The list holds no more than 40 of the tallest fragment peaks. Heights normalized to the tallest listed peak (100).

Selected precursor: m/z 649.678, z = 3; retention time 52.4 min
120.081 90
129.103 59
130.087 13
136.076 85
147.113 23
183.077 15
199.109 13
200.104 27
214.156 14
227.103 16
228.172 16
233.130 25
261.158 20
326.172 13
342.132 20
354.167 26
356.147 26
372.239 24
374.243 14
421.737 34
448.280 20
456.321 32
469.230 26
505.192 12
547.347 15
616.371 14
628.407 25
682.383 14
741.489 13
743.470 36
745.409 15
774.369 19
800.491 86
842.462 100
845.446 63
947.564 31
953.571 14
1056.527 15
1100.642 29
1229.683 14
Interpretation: VKIPEDYPYPEEILNK
Confidence: very strong
Modified residues: none
Elemental formula: C91H139N19O28
Protein: Probable kynurenine--oxoglutarate transaminase BNA3 (BNA3, P47039)
Location: 367-382
Peaks accounted for: y1-H2O = 129.103, y1-NH3 = 130.087, immonium Y = 136.076, y1 = 147.113, b2 = 228.172, y2 = 261.158, internal PED = 342.132, internal PEE = 356.147, y3 = 374.243, y7²⁺ = 421.737, internal PEEI = 469.230, internal PEDY = 505.192, y5 = 616.371, b6 = 682.383, y6 = 745.409, y7 = 842.462, b7 = 845.446

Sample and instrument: In terms of species, the sample is from Saccharomyces cerevisiae. Experimental condition: material: mitochondria; genotype: wild type; method: Orbitrap Exploris 480, DDA positive mode. The proteins underwent trypsin digestion. Fragmentation type: HCD.